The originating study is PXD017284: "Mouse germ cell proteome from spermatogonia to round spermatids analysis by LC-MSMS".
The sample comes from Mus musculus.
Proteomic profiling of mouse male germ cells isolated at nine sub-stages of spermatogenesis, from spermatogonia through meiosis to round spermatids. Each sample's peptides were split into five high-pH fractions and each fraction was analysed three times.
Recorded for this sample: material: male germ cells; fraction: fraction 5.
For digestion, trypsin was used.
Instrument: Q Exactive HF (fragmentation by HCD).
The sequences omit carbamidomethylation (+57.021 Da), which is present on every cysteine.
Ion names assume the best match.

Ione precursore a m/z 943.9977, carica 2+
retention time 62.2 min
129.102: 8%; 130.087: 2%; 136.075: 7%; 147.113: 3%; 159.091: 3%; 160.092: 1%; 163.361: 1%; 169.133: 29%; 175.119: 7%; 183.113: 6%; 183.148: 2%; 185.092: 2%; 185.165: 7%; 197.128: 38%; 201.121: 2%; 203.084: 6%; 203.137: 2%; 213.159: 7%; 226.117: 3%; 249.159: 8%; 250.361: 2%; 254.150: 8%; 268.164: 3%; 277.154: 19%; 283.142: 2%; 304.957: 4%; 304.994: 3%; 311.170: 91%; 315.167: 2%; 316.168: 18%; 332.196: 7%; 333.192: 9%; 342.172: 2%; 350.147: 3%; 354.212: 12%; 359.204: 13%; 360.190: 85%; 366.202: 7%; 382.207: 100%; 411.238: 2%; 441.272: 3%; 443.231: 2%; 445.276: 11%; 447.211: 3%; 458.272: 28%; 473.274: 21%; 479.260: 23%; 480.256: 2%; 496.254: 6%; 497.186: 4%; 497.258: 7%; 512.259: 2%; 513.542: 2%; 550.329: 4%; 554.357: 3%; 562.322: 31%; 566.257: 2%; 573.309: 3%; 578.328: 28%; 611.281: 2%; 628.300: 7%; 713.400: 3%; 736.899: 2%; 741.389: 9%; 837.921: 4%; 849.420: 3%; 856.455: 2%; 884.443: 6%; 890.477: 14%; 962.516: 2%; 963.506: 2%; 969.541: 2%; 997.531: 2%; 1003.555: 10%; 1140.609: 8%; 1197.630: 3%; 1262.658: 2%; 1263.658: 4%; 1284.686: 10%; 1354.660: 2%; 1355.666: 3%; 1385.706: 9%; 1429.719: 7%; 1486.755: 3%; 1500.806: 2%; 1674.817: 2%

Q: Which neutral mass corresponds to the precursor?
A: 1885.981 Da, where the mass equals 2 times (m/z − 1.00728).

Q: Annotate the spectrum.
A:
- 175.119: y1
- 359.204: y3
- 458.272: y4
- 573.309: y5
- 890.477: y8
- 1003.555: y9
- 1140.609: y10
- 1197.630: y11
- 1284.686: y12
- 1385.706: y13
- 1486.755: y14
- 1674.817: y16
- 837.921: y16²⁺
- 213.159: b2
- 884.443: b9
- 997.531: b10
- 1429.719: b14
- 342.172: y3-NH3
- 185.165: a2
- 856.455: a9
- 969.541: a10

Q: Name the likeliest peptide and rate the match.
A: {"VLSTTTSGHLGFLDVPSR": "very high"}

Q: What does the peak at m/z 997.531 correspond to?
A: What appears at m/z 997.531 is b10, namely the first 10 residues (VLSTTTSGHL), charge 1+.

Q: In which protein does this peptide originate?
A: WD repeat-containing protein 90 (Wdr90, Q6ZPG2), residues 735 to 752.

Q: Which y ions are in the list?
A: y1, y3, y4, y5, y8, y9, y10, y11, y12, y13, y14 and y16.